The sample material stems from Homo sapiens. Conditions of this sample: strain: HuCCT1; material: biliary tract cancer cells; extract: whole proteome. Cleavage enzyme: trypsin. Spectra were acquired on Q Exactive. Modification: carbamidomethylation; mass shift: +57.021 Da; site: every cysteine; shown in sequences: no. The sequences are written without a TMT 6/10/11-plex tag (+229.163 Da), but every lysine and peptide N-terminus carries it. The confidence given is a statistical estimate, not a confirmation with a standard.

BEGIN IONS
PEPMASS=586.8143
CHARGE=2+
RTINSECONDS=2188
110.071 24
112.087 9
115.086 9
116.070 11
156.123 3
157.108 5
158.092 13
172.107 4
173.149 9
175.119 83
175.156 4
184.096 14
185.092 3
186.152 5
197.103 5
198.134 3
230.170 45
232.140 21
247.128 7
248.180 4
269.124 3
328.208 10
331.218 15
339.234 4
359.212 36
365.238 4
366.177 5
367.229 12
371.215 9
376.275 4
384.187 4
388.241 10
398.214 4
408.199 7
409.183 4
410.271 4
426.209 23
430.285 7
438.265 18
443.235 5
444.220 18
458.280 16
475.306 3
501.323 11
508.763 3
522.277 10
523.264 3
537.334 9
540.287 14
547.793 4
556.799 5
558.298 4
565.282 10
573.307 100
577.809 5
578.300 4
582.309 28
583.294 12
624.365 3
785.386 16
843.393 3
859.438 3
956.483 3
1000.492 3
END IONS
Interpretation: EVDPDGRR [98%]
Calculated mass: 1171.6148 Da
Mass error: -0.7 ppm
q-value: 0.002
Source protein: Dynamin-1-like protein (DNM1L, O00429)
Residues: 202-209
Taxon: Homo sapiens
Precursor neutral mass: 1171.614 Da
Order not shown by the fragments: P4-D5
Annotated peaks: {"y1": 175.119, "y2": 331.218, "y3": 388.241, "b1": 359.212, "b2": 458.280, "b3": 573.307, "b5": 785.386, "y1-H2O": 157.108, "y1-NH3": 158.092, "y3-NH3": 371.215, "y5-H2O": 582.309, "y5-NH3": 583.294, "a2": 430.285, "precursor-H2O 2+": 577.809, "precursor-NH3 2+": 578.300, "internal-PDGR": 426.209, "R-NH3 immonium": 112.087, "intact tag": 230.170}